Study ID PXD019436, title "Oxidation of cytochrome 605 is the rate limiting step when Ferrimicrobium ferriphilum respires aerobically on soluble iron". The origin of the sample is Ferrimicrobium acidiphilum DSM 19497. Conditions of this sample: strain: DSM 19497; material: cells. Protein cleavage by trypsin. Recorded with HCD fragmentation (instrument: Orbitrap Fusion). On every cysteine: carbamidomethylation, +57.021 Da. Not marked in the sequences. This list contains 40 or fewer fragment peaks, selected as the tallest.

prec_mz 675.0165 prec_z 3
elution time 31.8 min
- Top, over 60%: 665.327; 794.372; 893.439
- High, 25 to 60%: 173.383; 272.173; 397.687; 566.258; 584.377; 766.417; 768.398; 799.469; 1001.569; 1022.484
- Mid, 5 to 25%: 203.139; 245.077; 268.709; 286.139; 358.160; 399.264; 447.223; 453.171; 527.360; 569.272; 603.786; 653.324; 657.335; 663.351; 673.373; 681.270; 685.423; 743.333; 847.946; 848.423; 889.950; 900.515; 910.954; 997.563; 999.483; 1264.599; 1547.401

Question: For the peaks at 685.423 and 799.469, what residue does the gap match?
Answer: It works out to 114.046, which fits asparagine (N) (residue mass 114.043).

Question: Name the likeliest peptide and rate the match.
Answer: HADELVEVETTNTGKPVAL (almost certain, 99%)

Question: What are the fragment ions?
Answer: 203.139 -> y(2) +AL | 399.264 -> y(4) +PV | 527.360 -> y(5) +K | 584.377 -> y(6) +G | 685.423 -> y(7) +T | 799.469 -> y(8) +N | 900.515 -> y(9) +T | 1001.569 -> y(10) +T | 453.171 -> b(4) | 566.258 -> b(5) +L | 665.327 -> b(6) +V | 794.372 -> b(7) +E | 397.687 -> b(7) 2+ | 893.439 -> b(8) +V | 447.223 -> b(8) 2+ | 1022.484 -> b(9) +E | 910.954 -> b(17) 2+ | 603.786 -> b(11)-H2O 2+ | 245.077 -> int DE | 358.160 -> int DEL